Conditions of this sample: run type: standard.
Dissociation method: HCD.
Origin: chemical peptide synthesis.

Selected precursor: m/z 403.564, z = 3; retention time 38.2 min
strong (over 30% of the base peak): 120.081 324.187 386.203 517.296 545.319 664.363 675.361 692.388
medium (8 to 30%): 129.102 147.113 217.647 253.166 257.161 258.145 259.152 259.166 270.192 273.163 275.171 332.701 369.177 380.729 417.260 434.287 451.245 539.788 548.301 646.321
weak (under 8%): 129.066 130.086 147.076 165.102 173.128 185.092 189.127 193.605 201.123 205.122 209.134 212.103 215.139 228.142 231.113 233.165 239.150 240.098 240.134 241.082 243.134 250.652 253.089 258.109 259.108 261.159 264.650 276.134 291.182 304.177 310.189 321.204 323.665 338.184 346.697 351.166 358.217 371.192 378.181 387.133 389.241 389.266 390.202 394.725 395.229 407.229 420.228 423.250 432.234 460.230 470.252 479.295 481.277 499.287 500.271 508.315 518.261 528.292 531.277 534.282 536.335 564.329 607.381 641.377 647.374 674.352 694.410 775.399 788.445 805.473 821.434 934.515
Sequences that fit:
1. LRFQFLEQK [near certain, 99%]
Elemental formula: C57H89N15O14 | Bond coverage: 8 of 8 | Stretches of unproven order: none
Peak annotations: 120.081 [imm F]; 129.102 [y1-H2O]; 130.086 [y1-NH3]; 147.113 [y1]; 193.605 [y3-H2O(2+)]; 209.134 [b3(2+)]; 215.139 [internal LE-CO]; 233.165 [internal FL-CO]; 240.098 [internal EQ-H2O]; 243.134 [internal LE]; 253.166 [b2-NH3]; 257.161 [y2-H2O]; 258.109 [internal EQ]; 258.145 [y2-NH3]; 259.152 [y4(2+)]; 261.159 [internal FL]; 264.650 [b4-NH3(2+)]; 270.192 [b2]; 273.163 [b4(2+)]; 275.171 [y2]; 276.134 [internal FQ]; 304.177 [internal RF]; 338.184 [b5-NH3(2+)]; 346.697 [b5(2+)]; 371.192 [internal LEQ]; 386.203 [y3-H2O]; 389.266 [a3]; 390.202 [internal FLE]; 394.725 [b6-NH3(2+)]; 395.229 [b6-NH3(2+) isotope]; 417.260 [b3]; 432.234 [internal RFQ]; 470.252 [y7(2+)]; 499.287 [y4-H2O]; 500.271 [y4-NH3]; 517.296 [y4]; 518.261 [internal QFLE]; 528.292 [b4-NH3]; 539.788 [y8-NH3(2+)]; 545.319 [b4]; 548.301 [y8(2+)]; 664.363 [y5]; 675.361 [b5-NH3]; 692.388 [b5]; 775.399 [y6-NH3]; 788.445 [b6-NH3]; 805.473 [b6]; 934.515 [b7]